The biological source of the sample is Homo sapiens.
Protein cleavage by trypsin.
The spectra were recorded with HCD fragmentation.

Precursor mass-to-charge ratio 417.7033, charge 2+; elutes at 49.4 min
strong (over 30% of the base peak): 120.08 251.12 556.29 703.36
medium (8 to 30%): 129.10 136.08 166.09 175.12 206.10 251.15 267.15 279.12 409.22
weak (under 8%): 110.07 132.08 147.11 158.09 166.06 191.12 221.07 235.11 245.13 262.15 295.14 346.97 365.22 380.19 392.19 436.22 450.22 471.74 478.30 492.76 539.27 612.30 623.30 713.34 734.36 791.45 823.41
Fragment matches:
175.12 → y1
262.15 → y2
409.22 → y3
556.29 → y4
703.36 → y5
279.12 → b2
158.09 → y1-NH3
245.13 → y2-NH3
392.19 → y3-NH3
251.12 → a2
235.11 → internal-FS
267.15 → internal-FF-CO
295.14 → internal-FF
120.08 → Imm-F
Potential peptides: {"MFFFSR": "confident, 99%"}
Chemical formula: C41H55N9O8S
Monoisotopic mass: 833.3894 Da
Precursor error: +3.1 ppm
Bond coverage: 5 of 5
From protein: rRNA methyltransferase 3, mitochondrial (MRM3, Q9HC36)
Protein positions: 143-148
Taxon: Homo sapiens